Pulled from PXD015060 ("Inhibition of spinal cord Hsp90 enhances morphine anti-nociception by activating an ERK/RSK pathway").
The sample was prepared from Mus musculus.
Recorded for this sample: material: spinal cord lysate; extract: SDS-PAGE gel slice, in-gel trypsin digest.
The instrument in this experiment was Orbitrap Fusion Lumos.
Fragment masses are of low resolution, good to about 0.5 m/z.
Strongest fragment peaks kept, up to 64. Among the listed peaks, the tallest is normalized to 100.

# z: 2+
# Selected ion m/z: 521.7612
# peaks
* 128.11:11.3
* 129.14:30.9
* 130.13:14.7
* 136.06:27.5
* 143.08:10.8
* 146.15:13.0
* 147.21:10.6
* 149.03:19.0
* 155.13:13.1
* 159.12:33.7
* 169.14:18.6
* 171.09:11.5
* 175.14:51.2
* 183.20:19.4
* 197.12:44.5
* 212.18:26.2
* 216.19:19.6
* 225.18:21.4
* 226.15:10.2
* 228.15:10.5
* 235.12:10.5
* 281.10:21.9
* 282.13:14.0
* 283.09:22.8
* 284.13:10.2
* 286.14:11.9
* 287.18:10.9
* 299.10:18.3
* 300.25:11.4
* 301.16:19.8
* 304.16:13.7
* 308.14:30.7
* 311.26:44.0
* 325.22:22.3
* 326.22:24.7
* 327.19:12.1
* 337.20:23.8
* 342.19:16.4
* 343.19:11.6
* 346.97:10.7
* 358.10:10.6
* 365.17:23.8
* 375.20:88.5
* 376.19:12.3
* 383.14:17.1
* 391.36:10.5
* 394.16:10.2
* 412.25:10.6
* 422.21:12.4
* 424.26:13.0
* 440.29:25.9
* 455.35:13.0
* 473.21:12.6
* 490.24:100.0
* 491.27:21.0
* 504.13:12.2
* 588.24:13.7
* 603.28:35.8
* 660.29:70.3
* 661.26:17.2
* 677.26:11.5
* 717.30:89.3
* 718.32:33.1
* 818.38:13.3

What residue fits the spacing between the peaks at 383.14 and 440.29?
The gap comes to 57.15. The residue that fits is glycine (G), residue mass 57.02.

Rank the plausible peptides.
[-17.0265]-QLTGGLDAER
Probability correct: 0.99
Next best: none found

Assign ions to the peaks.
175.14 -> y1, 197.12 -> a2, 225.18 -> b2, 286.14 -> y2-H2O, 304.16 -> y2, 308.14 -> b3-H2O, 326.22 -> b3, 365.17 -> b4-H2O, 375.20 -> y3, 376.19 -> y3 isotope, 383.14 -> b4, 422.21 -> b5-H2O, 440.29 -> b5, 473.21 -> y4-NH3, 490.24 -> y4, 491.27 -> y4 isotope, 603.28 -> y5, 660.29 -> y6, 661.26 -> y6 isotope, 717.30 -> y7, 718.32 -> y7 isotope, 818.38 -> y8